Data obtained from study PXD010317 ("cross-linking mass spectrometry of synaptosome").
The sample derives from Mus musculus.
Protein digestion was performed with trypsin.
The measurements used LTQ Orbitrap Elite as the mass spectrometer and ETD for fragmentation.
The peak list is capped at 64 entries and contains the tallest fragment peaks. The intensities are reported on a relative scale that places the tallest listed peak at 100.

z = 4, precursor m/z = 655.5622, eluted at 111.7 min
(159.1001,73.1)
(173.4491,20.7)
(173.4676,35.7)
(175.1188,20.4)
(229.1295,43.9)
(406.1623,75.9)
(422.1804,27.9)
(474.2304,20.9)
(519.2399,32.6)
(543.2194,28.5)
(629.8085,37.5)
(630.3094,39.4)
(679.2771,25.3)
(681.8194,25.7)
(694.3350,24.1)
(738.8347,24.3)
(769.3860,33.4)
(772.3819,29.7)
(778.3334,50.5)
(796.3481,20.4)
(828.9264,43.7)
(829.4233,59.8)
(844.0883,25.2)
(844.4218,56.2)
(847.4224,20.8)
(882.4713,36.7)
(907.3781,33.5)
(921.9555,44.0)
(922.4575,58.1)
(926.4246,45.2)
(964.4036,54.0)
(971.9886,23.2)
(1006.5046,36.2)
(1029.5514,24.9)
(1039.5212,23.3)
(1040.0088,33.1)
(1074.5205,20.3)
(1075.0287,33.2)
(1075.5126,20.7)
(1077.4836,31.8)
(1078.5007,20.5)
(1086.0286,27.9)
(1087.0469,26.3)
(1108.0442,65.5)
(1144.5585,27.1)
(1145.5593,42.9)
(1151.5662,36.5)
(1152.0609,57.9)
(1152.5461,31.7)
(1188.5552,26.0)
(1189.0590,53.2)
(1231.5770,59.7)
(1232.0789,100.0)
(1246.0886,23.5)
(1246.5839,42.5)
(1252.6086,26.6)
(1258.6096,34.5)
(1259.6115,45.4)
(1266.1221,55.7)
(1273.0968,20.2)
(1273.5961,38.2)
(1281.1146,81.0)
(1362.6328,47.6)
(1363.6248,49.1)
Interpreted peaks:
y1: 175.1188
y3: 422.1804
z1: 159.1001
z3: 406.1623
z4: 543.2194
z6: 769.3860
z7: 882.4713
z8: 1029.5514
z9: 1144.5585
z10: 1258.6096
z10(2+): 629.8085
z11(2+): 694.3350
z12(2+): 772.3819
z13(2+): 828.9264
z15(2+): 921.9555
c5: 519.2399
c6: 679.2771
c7: 778.3334
c8: 907.3781
c9: 964.4036
c10: 1077.4836
c12: 1362.6328
c12(2+): 681.8194
c13(2+): 738.8347
c14(2+): 796.3481
c16(2+): 926.4246
c18(2+): 1039.5212
c19(2+): 1108.0442
c20(2+): 1151.5662
c21(2+): 1231.5770
z10+H: 1259.6115
z10(2+) 13C: 630.3094
z13(2+) 13C: 829.4233
z15(2+) 13C: 922.4575
c20(2+) 13C: 1152.0609
c21(2+) 13C: 1232.0789
c12 13C: 1363.6248
Rank 1: LDSGEC[Carbamidomethyl]VEGLRENDFLLIHSC[Carbamidomethyl]R
Match probability: 99%
Modifications: carbamidomethylation on C6 and carbamidomethylation on C21
Formula: C109H175N33O38S2
Matched intensity: 63%
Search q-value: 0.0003
Observed mass: 2618.220 Da
Order not fixed by the main ion series: L1-E5